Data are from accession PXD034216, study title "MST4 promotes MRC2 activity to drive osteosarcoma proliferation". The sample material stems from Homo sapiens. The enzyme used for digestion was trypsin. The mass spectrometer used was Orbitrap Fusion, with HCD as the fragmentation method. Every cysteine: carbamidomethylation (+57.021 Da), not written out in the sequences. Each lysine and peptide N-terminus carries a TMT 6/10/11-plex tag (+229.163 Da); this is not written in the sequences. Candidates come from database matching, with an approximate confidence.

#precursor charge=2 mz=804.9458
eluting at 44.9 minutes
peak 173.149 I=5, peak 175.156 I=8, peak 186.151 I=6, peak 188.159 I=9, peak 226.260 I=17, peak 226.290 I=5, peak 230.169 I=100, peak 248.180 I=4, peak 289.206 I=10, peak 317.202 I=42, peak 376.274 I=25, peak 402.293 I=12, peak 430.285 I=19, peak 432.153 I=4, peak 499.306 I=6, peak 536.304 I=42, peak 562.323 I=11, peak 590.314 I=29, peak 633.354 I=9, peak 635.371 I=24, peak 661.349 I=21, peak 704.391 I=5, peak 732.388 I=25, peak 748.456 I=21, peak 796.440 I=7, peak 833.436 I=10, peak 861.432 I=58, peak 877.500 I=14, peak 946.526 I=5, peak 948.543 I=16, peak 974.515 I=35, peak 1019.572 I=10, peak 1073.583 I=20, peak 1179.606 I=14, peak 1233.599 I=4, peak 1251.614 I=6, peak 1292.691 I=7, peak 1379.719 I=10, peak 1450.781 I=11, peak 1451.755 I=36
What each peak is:
m/z 376.27: y_1
m/z 536.30: y_2
m/z 635.37: y_3
m/z 748.46: y_4
m/z 877.50: y_5
m/z 948.54: y_6
m/z 1019.57: y_7
m/z 1179.61: y_8
m/z 1292.69: y_9
m/z 317.20: b_1
m/z 430.29: b_2
m/z 590.31: b_3
m/z 661.35: b_4
m/z 732.39: b_5
m/z 861.43: b_6
m/z 974.52: b_7
m/z 1073.58: b_8
m/z 289.21: a_1
m/z 402.29: a_2
m/z 562.32: a_3
m/z 633.35: a_4
m/z 704.39: a_5
m/z 833.44: a_6
m/z 946.53: a_7
m/z 432.15: internal-CAAE
m/z 230.17: tag ion
Peptide: SLCAAELVCK (firm)
PTMs: only the fixed ones
Molecular formula: C63[13C]8H123N15[15N]2O20S2
Calculated mass: 1607.8781 Da
Precursor mass error: -0.6 ppm
Explained intensity: 81%
Bonds covered: 9 of 9
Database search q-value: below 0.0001
Order not fixed by the main ion series: none